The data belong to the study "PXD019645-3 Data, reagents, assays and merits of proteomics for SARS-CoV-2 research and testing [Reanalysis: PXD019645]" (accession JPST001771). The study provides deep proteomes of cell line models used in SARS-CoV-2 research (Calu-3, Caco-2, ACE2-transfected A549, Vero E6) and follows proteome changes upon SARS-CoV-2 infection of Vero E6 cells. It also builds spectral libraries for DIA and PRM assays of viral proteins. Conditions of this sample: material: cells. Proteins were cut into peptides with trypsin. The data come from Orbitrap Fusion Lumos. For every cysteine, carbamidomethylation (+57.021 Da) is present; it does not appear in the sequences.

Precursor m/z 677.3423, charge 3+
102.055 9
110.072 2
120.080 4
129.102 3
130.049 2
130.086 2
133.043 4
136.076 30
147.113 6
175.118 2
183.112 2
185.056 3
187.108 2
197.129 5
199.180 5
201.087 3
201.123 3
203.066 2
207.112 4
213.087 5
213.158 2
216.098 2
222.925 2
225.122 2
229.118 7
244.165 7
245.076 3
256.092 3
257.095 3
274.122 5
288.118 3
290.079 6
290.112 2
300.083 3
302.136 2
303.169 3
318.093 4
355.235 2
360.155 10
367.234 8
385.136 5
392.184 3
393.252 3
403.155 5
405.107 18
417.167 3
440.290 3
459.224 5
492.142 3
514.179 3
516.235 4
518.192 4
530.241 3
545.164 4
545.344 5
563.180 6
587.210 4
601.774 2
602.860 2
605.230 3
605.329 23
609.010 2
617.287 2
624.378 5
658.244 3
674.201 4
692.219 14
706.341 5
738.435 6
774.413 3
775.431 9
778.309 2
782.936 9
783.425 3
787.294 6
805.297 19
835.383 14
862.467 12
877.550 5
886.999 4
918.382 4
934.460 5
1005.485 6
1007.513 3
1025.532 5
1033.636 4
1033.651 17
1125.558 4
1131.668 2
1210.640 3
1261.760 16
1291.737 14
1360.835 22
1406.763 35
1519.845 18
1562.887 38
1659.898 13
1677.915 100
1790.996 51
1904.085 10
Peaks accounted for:
- 147.113: y1 +K
- 393.252: y3 +FV
- 197.129: y3^2+
- 605.329: y5 +PD
- 303.169: y5^2+
- 775.431: y7 +GL
- 862.467: y8 +S
- 1025.532: y9 +Y
- 706.341: b6
- 835.383: b7 +E
- 934.460: b8 +V
- 1005.485: b9 +A
- 129.102: y1-18
- 130.086: y1-17
- 1007.513: y9-18
- 102.055: imm(E)
- 120.080: imm(F)
- 136.076: imm(Y)
Leading candidate: KDFTVDEVAYSGLPDFVK
ID confidence: confident
Modified residues: none | Theoretical neutral mass: 2029.0044 Da | Precursor error: +0.3 ppm | Share of listed intensity explained: 19% | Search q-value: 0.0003 | Measured neutral mass: 2029.005 Da | Stretches of unproven order: K1-D6, G12-L13, P14-D15, F16-V17